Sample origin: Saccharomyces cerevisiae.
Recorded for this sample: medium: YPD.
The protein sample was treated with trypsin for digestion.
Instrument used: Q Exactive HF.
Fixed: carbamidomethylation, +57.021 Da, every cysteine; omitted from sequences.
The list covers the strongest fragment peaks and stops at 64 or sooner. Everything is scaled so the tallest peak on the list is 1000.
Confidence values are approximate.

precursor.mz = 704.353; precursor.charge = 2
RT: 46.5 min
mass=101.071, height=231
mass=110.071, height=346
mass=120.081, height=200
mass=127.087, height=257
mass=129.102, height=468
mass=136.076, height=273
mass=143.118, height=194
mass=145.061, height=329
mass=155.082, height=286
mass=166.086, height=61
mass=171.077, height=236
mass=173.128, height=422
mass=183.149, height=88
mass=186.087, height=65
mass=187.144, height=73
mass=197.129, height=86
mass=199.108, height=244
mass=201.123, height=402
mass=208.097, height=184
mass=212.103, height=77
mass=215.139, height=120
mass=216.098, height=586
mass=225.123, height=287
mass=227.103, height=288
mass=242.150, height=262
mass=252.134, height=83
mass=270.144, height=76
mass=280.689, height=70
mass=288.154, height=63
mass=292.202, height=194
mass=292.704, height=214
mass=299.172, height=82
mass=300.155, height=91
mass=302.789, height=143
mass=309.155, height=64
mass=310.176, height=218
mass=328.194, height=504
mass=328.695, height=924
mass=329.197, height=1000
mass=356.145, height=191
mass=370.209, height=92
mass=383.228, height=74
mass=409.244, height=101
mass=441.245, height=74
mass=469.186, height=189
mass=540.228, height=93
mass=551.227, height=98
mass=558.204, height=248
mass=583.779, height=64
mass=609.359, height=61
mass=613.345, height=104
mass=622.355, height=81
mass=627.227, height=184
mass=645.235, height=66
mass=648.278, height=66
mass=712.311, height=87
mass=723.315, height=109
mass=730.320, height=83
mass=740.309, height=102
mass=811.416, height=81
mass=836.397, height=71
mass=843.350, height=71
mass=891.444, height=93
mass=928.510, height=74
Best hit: IQPEESDSIVYK
Confidence: probable
Theoretical neutral mass: 1406.6929 Da
Protein: SAGA complex subunit SPT7 (SPT7, P35177)
Position in protein: 1160-1171
Organism: Saccharomyces cerevisiae
Stretches of unproven order: I1-Q2, P3-E5, S6-D7, S8-I9, Y11-K12
Fragment assignments: 101.071 is Q immonium | 129.102 is y1-H2O | 136.076 is Y immonium | 225.123 is b2-NH3 | 242.150 is b2 | 310.176 is y2 | 409.244 is y3 | 583.779 is y10(2+) | 609.359 is y5 | 811.416 is y7